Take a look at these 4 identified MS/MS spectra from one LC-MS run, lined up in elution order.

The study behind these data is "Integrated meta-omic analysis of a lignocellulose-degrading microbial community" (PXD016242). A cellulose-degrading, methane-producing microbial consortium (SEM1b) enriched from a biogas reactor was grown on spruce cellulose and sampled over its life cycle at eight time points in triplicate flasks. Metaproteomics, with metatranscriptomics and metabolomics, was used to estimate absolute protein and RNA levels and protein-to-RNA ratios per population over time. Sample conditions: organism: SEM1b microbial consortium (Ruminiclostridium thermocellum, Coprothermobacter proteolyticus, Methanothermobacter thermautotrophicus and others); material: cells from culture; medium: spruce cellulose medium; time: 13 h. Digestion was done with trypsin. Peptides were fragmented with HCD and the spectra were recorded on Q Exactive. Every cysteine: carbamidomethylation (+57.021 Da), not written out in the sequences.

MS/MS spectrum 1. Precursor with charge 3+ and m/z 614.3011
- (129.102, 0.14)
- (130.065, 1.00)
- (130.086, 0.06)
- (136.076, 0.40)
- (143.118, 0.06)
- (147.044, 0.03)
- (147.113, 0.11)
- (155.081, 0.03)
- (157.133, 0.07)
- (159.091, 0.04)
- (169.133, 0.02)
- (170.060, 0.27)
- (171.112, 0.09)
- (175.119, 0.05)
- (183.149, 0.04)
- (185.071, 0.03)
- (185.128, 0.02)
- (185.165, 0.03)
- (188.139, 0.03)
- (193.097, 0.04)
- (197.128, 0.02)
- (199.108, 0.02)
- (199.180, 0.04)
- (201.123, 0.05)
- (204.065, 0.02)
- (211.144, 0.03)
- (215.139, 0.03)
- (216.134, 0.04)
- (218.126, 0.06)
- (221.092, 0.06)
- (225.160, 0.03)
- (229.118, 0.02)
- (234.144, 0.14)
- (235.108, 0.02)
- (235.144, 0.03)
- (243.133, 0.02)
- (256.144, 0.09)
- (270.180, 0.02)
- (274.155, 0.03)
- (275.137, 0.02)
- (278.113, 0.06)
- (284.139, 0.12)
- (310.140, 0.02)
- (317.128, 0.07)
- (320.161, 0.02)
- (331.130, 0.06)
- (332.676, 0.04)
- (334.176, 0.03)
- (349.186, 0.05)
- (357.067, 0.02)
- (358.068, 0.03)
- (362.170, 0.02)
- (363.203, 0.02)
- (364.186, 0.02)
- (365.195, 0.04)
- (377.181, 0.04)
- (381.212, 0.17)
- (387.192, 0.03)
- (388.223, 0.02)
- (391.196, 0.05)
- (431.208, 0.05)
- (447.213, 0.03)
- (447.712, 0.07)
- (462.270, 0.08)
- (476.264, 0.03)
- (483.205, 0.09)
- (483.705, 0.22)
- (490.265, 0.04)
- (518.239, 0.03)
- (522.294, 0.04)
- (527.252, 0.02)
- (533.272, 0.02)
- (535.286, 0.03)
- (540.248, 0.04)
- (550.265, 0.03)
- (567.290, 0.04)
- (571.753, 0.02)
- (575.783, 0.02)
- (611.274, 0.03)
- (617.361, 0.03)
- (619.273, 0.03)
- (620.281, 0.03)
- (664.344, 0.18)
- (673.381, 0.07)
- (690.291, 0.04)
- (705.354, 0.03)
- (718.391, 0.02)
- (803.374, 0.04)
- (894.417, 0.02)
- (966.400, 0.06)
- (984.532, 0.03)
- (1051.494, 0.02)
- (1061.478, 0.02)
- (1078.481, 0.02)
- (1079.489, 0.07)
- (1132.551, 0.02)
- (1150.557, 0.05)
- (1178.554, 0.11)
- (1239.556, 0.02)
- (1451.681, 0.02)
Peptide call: LGYGVLPPDLVPWFSK with an iron(III) ion in place of three protons (+52.911 Da); the site is not settled
Confidence: good
Matched peaks: 129.102 is y1-H2O, 130.086 is y1-NH3, 136.076 is imm. Y, 143.118 is a2, 147.113 is y1, 159.091 is imm. W, 171.112 is b2, 216.134 is y2-H2O, 234.144 is y2, 270.180 is int(GVL), 278.113 is int(GYG), 320.161 is int(YGV), 332.676 is y5(2+), 334.176 is b3, 363.203 is y3-H2O, 364.186 is y3-NH3, 377.181 is int(GYGV), 381.212 is y3, 391.196 is b4, 431.208 is int(PWF), 462.270 is a5, 490.265 is b5, 518.239 is int(PWFS), 550.265 is y4-NH3, 567.290 is y4, 664.344 is y5, 1078.481 is b10

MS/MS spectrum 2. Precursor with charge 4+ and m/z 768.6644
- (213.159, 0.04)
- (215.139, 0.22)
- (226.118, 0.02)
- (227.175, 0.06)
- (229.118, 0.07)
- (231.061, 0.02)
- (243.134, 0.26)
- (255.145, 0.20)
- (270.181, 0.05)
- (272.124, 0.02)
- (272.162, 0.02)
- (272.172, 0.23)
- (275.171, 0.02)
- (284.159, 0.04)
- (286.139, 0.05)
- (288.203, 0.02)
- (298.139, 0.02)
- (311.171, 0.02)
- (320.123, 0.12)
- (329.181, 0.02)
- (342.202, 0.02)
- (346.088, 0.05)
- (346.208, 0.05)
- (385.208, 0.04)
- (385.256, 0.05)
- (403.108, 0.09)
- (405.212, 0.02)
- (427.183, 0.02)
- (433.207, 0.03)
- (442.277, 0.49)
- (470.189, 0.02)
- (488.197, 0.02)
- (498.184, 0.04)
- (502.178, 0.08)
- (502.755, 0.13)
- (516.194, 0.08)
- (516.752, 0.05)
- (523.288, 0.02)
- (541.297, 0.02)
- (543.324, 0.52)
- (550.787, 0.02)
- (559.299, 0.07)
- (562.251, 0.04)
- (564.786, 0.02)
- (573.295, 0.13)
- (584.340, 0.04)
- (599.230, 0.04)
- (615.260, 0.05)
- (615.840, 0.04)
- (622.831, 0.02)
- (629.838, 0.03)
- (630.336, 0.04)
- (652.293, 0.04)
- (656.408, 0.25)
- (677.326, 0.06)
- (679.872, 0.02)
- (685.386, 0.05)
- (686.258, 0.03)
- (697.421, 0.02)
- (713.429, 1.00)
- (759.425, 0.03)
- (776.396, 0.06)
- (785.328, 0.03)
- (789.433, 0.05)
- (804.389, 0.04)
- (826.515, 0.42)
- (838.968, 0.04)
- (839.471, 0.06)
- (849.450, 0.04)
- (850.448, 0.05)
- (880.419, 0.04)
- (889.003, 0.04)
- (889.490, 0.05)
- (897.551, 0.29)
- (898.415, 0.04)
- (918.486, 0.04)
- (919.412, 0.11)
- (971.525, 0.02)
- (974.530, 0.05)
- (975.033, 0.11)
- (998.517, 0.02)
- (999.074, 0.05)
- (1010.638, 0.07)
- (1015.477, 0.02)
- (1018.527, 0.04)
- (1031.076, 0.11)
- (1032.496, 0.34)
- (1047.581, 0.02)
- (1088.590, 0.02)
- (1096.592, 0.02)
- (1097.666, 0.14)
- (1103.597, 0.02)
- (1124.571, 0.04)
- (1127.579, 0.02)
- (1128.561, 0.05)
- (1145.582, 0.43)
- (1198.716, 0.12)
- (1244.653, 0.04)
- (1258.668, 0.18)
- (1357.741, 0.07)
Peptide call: FGDLENKDILIVGDDDLTSLALGITGLPR via the M+1 peak
Confidence: firm
Modifications: none | Elemental formula: C136H224N34O46 | Calculated monoisotopic mass: 3069.6234 Da | Residues whose order the peaks leave open: F1-D3, N6-K7, G13-D16, P28-R29
Matched peaks: 213.159 is int(IV), 215.139 is int(LT), 227.175 is int(IL), 229.118 is int(DL), 231.061 is int(DD), 243.134 is int(LE), 255.145 is y2-NH3, 270.181 is int(IVG), 272.124 is int(VGD), 272.162 is int(SLA), 272.172 is y2, 286.139 is int(GDL), 320.123 is b3, 329.181 is int(GITG), 342.202 is int(DIL), 346.088 is int(DDD), 385.208 is int(IVGD), 385.256 is y3, 403.108 is int(GDDD), 405.212 is a4, 433.207 is b4, 442.277 is y4, 516.752 is b9(2+), 543.324 is y5, 562.251 is b5, 564.786 is b10-NH3(2+), 573.295 is b10(2+), 629.838 is b11(2+), 630.336 is b11(2+) iso1, 656.408 is y6, 713.429 is y7, 776.396 is a7, 804.389 is b7, 826.515 is y8, 880.419 is b16(2+), 897.551 is y9, 919.412 is b8, 1010.638 is y10, 1015.477 is b9-NH3, 1032.496 is b9, 1097.666 is y11, 1127.579 is b10-H2O, 1128.561 is b10-NH3, 1145.582 is b10, 1198.716 is y12, 1258.668 is b11, 1357.741 is b12

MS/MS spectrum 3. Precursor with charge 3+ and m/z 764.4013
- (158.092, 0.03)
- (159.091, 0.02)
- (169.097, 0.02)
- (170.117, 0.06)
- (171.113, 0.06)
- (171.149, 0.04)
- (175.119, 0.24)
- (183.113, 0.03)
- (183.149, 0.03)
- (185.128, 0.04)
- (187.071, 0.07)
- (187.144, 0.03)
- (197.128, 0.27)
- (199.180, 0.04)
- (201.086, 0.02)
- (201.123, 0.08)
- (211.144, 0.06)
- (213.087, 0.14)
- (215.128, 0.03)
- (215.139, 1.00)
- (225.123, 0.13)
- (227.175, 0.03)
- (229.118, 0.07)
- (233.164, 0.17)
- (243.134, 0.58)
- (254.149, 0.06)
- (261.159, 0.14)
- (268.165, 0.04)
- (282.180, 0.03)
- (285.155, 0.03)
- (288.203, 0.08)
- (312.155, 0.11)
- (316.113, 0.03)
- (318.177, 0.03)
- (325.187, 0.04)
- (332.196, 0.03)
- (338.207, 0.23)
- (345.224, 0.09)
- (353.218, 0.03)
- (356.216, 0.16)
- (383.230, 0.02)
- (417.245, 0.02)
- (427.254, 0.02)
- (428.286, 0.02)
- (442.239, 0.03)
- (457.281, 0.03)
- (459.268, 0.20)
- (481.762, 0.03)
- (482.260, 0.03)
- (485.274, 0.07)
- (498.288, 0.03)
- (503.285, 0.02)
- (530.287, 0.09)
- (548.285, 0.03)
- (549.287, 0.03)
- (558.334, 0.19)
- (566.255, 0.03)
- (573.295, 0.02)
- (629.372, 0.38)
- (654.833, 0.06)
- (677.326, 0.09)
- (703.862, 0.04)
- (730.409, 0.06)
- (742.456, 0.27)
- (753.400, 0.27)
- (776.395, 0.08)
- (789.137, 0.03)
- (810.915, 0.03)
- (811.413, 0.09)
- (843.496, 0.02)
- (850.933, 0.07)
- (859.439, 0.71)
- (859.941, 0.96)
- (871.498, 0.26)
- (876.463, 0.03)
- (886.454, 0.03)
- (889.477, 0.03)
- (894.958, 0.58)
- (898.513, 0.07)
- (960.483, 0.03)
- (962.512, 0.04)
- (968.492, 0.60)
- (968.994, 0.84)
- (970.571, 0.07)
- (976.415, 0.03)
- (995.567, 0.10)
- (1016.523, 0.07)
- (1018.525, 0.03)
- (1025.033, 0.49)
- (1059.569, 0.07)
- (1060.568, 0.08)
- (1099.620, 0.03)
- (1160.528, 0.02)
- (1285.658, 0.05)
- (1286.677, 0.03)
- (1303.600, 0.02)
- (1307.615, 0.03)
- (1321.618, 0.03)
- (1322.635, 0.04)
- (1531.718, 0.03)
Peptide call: EILFAPDVVGEEVELAVNGLR + a sodium ion in place of a proton (+21.982 Da) (site open)
Confidence: good
Matched peaks: 158.092 is y1-NH3, 169.097 is int(AP), 171.113 is int(AV), 175.119 is y1, 185.128 is int(LA), 199.180 is int(IL-CO), 201.123 is int(EV-CO), 213.087 is int(PD), 215.139 is a2, 225.123 is b2-H2O, 227.175 is int(IL), 229.118 is int(EV), 233.164 is int(LF-CO), 243.134 is b2, 261.159 is int(LF), 285.155 is int(AVN), 288.203 is y2, 312.155 is int(PDV), 332.196 is int(LFA), 338.207 is b3-H2O, 345.224 is y3, 356.216 is b3, 442.239 is y4-NH3, 459.268 is y4, 485.274 is b4-H2O, 503.285 is b4, 558.334 is y5, 629.372 is y6, 703.862 is y13(2+), 742.456 is y7, 753.400 is y14(2+), 810.915 is y15(2+), 850.933 is y16-NH3(2+), 859.439 is y16(2+), 859.941 is y16(2+) iso1, 871.498 is y8, 894.958 is y17(2+), 968.492 is y18(2+), 968.994 is y18(2+) iso1, 970.571 is y9, 1016.523 is y19-NH3(2+), 1025.033 is y19(2+), 1321.618 is b12, 1531.718 is b14-H2O

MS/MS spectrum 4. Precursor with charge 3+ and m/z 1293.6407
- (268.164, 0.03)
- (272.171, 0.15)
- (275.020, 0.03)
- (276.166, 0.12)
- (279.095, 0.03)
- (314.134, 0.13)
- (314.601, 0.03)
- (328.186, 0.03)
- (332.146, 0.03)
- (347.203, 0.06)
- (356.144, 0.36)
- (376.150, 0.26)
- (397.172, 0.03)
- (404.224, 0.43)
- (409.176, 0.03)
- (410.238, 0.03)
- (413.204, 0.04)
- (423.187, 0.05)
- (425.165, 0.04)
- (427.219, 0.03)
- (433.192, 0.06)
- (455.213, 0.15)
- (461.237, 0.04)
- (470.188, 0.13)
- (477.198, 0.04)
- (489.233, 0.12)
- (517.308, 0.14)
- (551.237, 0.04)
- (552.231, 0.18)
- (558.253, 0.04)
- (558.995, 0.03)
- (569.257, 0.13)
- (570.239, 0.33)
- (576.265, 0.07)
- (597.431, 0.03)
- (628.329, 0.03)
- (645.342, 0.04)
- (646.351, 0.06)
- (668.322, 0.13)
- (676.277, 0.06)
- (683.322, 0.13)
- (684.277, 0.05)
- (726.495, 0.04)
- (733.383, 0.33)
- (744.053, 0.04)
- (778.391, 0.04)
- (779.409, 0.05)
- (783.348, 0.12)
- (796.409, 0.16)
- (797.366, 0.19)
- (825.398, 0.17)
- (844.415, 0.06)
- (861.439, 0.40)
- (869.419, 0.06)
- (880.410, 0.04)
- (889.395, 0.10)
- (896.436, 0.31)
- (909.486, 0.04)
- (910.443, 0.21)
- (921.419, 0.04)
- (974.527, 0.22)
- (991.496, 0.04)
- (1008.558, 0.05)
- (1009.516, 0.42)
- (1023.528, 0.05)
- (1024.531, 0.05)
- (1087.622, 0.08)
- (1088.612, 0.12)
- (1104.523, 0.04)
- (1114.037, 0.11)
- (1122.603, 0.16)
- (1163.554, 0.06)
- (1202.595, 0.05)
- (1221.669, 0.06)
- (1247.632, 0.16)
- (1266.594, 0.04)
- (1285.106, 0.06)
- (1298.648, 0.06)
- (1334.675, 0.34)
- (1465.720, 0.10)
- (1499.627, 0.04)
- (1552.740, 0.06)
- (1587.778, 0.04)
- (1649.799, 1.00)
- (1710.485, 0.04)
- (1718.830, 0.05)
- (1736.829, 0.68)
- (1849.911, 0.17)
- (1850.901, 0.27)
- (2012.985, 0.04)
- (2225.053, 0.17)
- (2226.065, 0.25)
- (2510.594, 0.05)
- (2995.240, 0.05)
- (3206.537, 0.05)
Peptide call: VNPEEVDLIIVTTETPDYLSPSMSCLIQSEIGATR via the M+1 peak
Confidence: firm
Modifications: only the fixed ones | Elemental formula: C167H273N41O60S2 | Calculated monoisotopic mass: 3876.9013 Da | Residues whose order the peaks leave open: V1-E5, T12-E14, P16-D17, C25-L26, T34-R35
Matched peaks: 276.166 is y2, 279.095 is int(DY), 314.134 is int(TPD), 328.186 is int(VDL), 332.146 is int(TTE), 347.203 is y3, 356.144 is int(PEE), 376.150 is int(PDY), 404.224 is y4, 423.187 is b4-NH3, 433.192 is int(TTET), 455.213 is int(PEEV), 461.237 is int(YLSP), 470.188 is int(NPEE), 477.198 is int(TPDY), 489.233 is int(PDYL), 517.308 is y5, 552.231 is b5-NH3, 569.257 is b5, 570.239 is int(PEEVD), 576.265 is int(PDYLS), 646.351 is y6, 668.322 is b6, 676.277 is int(PSMSCL), 683.322 is int(PEEVDL), 733.383 is y7, 783.348 is b7, 825.398 is y15(2+), 844.415 is y8-NH3, 861.439 is y8, 896.436 is b8, 974.527 is y9, 1009.516 is b9, 1104.523 is y20-NH3(2+), 1122.603 is b10, 1163.554 is y21(2+), 1221.669 is b11, 1247.632 is y11, 1334.675 is y12, 1465.720 is y13, 1552.740 is y14, 1649.799 is y15, 1718.830 is y16-H2O, 1736.829 is y16, 1849.911 is y17, 1850.901 is y17 iso1, 2012.985 is y18, 2225.053 is y20, 2226.065 is y20 iso1